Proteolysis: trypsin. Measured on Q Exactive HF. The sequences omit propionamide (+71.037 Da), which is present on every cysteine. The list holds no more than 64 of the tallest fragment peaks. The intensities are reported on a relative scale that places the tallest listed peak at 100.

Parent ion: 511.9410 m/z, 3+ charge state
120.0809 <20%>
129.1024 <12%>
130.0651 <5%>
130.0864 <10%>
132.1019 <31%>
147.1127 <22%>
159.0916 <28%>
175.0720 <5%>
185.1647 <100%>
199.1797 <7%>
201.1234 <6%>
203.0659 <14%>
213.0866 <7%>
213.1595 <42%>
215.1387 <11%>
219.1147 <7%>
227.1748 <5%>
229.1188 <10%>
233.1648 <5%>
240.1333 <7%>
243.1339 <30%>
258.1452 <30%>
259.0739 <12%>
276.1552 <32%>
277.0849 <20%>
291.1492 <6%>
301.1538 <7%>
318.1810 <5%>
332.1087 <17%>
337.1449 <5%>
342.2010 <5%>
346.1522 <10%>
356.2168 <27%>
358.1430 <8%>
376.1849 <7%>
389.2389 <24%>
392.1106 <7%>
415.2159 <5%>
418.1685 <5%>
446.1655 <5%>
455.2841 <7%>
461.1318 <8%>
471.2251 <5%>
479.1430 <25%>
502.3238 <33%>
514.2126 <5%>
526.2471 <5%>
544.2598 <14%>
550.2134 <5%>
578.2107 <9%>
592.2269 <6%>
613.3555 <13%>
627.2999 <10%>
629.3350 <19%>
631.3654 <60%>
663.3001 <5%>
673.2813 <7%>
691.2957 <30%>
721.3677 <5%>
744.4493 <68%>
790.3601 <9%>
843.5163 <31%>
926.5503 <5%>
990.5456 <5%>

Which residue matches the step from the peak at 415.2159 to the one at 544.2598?
A difference of 129.0439 is observed; it matches glutamate (E), residue mass 129.0426.

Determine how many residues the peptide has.
Number of residues: 13.

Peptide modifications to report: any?
Yes, record oxidation on M6.

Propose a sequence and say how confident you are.
LVSDEM[Oxidation]VLELIEK, 0.99

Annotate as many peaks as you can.
147.11: y1
276.16: y2
389.24: y3
502.32: y4
631.37: y5
744.45: y6
843.52: y7
990.55: y8
213.16: b2
415.22: b4
544.26: b5
691.30: b6
790.36: b7
129.10: y1-H2O
130.09: y1-NH3
258.15: y2-H2O
613.36: y5-H2O
926.55: y8-CH4SO
526.25: b5-H2O
627.30: b6-CH4SO
673.28: b6-H2O
185.16: a2
663.30: a6
175.07: internal SD-CO
199.18: internal LI-CO
203.07: internal SD
215.14: internal LE-CO
227.17: internal LI
243.13: internal LE
259.07: internal EM[Oxidation]-H2O
277.08: internal EM[Oxidation]
332.11: internal SDE
342.20: internal VLE
356.22: internal LEL
392.11: internal DEM[Oxidation]
455.28: internal VLEL
479.14: internal SDEM[Oxidation]

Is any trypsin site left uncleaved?
The peptide contains none.

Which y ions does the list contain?
y1, y2, y3, y4, y5, y6, y7 and y8.

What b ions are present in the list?
b2, b4, b5, b6 and b7.